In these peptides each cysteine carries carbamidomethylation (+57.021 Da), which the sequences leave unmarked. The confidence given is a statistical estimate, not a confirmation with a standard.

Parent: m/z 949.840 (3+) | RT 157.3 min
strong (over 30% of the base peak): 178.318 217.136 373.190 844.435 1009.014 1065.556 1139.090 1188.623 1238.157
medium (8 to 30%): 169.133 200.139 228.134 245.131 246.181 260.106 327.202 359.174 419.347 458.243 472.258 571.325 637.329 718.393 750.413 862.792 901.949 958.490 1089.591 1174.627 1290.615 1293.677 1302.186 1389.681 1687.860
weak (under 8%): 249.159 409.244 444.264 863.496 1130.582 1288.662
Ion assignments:
mz,ion
246.181,y2 +VK
409.244,y3 +Y
637.329,y5 +NN
750.413,y6 +L
863.496,y7 +I
1089.591,y9 +PE
1687.860,y14
844.435,y14^2
901.949,y15^2 +D
958.490,y16^2 +L
1009.014,y17^2 +T
1065.556,y18^2 +I
1139.090,y19^2 +F
1188.623,y20^2 +V
1238.157,y21^2 +V
1302.186,y22^2 +Q
245.131,b2 +IM
373.190,b3 +Q
472.258,b4 +V
571.325,b5 +V
718.393,b6 +F
1130.582,y19-17^2
1293.677,y22-17^2
217.136,a2
444.264,a4
200.139,internal QV-28
228.134,internal QV
260.106,internal MQ
327.202,internal QVV
359.174,internal MQV
458.243,internal MQVV
Rank 1: IMQVVFITLDPERDTPEILNNYVK (confidence 99%)
Mods: none
Precursor neutral mass: 2846.498 Da
Residues whose order the peaks leave open: I1-M2, P11-T15, P16-E17, V23-K24

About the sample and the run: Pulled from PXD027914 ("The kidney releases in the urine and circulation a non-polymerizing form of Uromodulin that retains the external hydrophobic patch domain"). Proteins were subjected to digestion with trypsin. The fragments were produced by HCD.